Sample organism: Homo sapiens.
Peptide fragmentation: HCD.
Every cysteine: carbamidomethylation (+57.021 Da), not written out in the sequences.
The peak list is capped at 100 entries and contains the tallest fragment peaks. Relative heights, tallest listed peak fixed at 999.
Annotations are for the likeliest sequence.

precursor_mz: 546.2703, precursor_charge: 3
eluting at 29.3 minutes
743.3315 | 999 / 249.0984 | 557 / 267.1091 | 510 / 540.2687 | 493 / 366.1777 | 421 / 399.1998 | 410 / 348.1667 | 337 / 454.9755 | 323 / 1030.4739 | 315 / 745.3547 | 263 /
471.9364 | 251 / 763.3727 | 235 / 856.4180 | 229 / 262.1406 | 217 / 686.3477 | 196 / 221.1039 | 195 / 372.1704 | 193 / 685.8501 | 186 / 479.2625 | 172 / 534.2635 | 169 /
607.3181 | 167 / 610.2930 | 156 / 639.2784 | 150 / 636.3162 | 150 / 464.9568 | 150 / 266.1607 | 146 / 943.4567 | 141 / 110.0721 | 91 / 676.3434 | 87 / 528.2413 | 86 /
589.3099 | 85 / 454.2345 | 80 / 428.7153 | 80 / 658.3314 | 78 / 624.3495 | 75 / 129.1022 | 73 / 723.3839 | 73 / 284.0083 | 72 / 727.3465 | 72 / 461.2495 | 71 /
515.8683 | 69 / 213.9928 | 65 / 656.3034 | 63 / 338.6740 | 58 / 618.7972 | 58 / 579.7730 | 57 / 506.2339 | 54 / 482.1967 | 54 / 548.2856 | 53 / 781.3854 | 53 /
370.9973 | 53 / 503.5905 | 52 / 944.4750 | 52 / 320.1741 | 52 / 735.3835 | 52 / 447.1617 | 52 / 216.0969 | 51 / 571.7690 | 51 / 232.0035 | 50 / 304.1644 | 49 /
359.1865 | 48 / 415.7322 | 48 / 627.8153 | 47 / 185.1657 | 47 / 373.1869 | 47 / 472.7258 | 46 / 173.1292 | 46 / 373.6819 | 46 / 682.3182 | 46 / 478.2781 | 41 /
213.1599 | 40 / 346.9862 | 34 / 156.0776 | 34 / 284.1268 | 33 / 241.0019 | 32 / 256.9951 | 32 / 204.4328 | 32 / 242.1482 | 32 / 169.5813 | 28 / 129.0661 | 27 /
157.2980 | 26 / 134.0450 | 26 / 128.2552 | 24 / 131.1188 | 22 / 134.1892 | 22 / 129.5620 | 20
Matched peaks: y1 +D = 134.05, y2 +K = 262.14, y3 +H = 399.20, y4 +E = 528.24, y5 +Q = 656.30, y6 +S = 743.33, y6²⁺ = 372.17, y7 +L = 856.42, y7²⁺ = 428.72, y8 +S = 943.46, y9 +S = 1030.47, y10²⁺ +Q = 579.77, y11²⁺ +L = 636.32, y12²⁺ +V = 685.85, b2 +EH = 267.11, b3 +V = 366.18, b4 +L = 479.26, b5 +Q = 607.32, b5²⁺ = 304.16, b7 +SS = 781.39, y5-NH3 = 639.28, b2-H2O = 249.10, b3-H2O = 348.17, b4-H2O = 461.25, b5-H2O = 589.31, b6-H2O = 676.34, b6-H2O²⁺ = 338.67, b7-H2O = 763.37, p-H2O³⁺ = 540.27, VL-CO internal = 185.17, VL internal = 213.16, QS internal = 216.10, LQ internal = 242.15, HK internal = 266.16, HVLQ internal = 478.28, SQEH internal = 482.20, imm. H = 110.07, y12²⁺ M+1 = 686.35
Proposed peptide: EHVLQSSLSQEHKD, 99%
Elemental formula: C68H109N21O26
Bond coverage: 12 of 13
Organism: Homo sapiens
Precursor neutral mass: 1635.789 Da
Order not fixed by the main ion series: E1-H2